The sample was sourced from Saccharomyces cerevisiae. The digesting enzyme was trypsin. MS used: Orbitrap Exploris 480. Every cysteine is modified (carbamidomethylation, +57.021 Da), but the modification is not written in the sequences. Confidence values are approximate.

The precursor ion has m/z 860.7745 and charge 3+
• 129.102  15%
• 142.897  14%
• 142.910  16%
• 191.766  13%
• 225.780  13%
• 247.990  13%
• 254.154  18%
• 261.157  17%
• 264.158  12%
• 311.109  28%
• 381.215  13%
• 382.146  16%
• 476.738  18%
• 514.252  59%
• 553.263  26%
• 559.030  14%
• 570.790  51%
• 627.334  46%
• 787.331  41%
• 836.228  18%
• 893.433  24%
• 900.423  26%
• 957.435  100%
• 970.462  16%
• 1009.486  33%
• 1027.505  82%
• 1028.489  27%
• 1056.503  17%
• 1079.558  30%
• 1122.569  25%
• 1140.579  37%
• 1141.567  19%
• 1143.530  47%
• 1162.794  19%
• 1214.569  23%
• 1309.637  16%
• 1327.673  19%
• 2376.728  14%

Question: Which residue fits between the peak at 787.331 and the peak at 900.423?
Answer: That is a gap of 113.092, so it matches leucine or isoleucine (L/I) (residue mass 113.084).

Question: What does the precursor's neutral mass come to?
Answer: 2579.302 Da, where the mass equals 3 times (m/z − 1.00728).

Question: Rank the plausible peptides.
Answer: M(ox)YAQFITVGLLLASVGLSM(ox)YENK
Estimated probability: 0.99

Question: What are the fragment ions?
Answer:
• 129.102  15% [y1-H2O]
• 142.897  14% [n/a]
• 142.910  16% [n/a]
• 191.766  13% [n/a]
• 225.780  13% [n/a]
• 247.990  13% [n/a]
• 254.154  18% [n/a]
• 261.157  17% [y2]
• 264.158  12% [n/a]
• 311.109  28% [b2]
• 381.215  13% [n/a]
• 382.146  16% [b3]
• 476.738  18% [n/a]
• 514.252  59% [n/a]
• 553.263  26% [y4]
• 559.030  14% [n/a]
• 570.790  51% [n/a]
• 627.334  46% [n/a]
• 787.331  41% [y6]
• 836.228  18% [n/a]
• 893.433  24% [y8-CH4SO]
• 900.423  26% [y7]
• 957.435  100% [y8]
• 970.462  16% [b8]
• 1009.486  33% [b9-H2O]
• 1027.505  82% [b9]
• 1028.489  27% [n/a]
• 1056.503  17% [y9]
• 1079.558  30% [n/a]
• 1122.569  25% [b10-H2O]
• 1140.579  37% [b10]
• 1141.567  19% [n/a]
• 1143.530  47% [y10]
• 1162.794  19% [n/a]
• 1214.569  23% [y11]
• 1309.637  16% [y12-H2O]
• 1327.673  19% [y12]
• 2376.728  14% [n/a]

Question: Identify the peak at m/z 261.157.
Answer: It is y2 at m/z 261.157: the last 2 residues (NK), charge 1+.